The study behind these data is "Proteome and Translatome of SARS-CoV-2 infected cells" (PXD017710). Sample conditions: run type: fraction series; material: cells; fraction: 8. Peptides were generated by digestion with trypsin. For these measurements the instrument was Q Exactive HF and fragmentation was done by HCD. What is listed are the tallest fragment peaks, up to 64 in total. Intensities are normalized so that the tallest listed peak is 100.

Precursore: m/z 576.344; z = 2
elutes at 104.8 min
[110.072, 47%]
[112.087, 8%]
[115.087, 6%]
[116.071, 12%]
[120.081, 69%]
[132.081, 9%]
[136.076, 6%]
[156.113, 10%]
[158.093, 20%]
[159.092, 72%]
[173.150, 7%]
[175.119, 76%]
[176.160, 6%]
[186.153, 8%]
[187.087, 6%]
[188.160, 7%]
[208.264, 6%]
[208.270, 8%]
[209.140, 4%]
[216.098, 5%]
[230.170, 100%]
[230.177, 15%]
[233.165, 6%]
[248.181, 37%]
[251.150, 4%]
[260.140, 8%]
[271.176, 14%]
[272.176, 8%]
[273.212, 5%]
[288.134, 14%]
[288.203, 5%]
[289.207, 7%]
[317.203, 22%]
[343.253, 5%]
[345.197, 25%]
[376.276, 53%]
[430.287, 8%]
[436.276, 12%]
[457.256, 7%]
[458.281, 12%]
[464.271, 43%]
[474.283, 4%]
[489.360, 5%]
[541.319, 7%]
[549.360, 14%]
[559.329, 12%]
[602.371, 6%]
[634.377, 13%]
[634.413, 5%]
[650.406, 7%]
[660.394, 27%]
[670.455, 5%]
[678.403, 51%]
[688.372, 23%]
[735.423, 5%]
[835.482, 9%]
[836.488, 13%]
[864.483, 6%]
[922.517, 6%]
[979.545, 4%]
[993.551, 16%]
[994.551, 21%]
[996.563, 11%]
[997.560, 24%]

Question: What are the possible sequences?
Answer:
1. (tmt)-SFITWLR (prob. 0.95)

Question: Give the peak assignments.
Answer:
112.087	imm R-NH3
120.081	imm F
158.093	y(1)-NH3
159.092	imm W
175.119	y(1)
230.170	tag ion
260.140	TW-CO internal
271.176	y(2)-NH3
288.134	TW internal
288.203	y(2)
289.207	a(1)
317.203	b(1)
436.276	a(2)
457.256	y(3)-NH3
464.271	b(2)
474.283	y(3)
549.360	a(3)
650.406	a(4)
660.394	b(4)-H2O
678.403	b(4)
835.482	y(6)
836.488	a(5)
864.483	b(5)

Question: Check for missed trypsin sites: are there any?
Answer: It has none.